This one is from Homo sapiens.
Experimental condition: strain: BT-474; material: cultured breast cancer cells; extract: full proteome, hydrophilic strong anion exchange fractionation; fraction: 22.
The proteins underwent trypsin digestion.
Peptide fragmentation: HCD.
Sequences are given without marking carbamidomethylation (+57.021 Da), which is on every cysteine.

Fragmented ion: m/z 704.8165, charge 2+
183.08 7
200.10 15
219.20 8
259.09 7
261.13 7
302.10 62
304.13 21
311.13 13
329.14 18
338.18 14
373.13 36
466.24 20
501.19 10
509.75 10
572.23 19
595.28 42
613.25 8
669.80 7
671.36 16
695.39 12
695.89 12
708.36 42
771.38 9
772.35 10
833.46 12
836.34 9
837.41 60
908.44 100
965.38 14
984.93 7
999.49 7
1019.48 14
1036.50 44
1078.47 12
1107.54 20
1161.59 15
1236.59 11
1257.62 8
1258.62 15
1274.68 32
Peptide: [Carbamyl]-EEAQAEIEQYR, probability 0.99
Mods: carbamylation on the N-terminus; Calculated monoisotopic mass: 1407.6266 Da; Explained intensity: 68%; Bonds covered: 9 of 10; Taxon: Homo sapiens; Residues whose order the peaks leave open: Y10-R11
What each peak is:
908.44: y7
302.10: b2
837.41: y6
1036.50: y8
595.28: y4
708.36: y5
373.13: b3
466.24: y3
1107.54: y9
572.23: b5
329.14: internal EAQ
200.10: internal AQ
338.18: y2
1019.48: y8-NH3
311.13: internal EAQ-H2O
1236.59: y10
501.19: b4
509.75: y8-H2O^2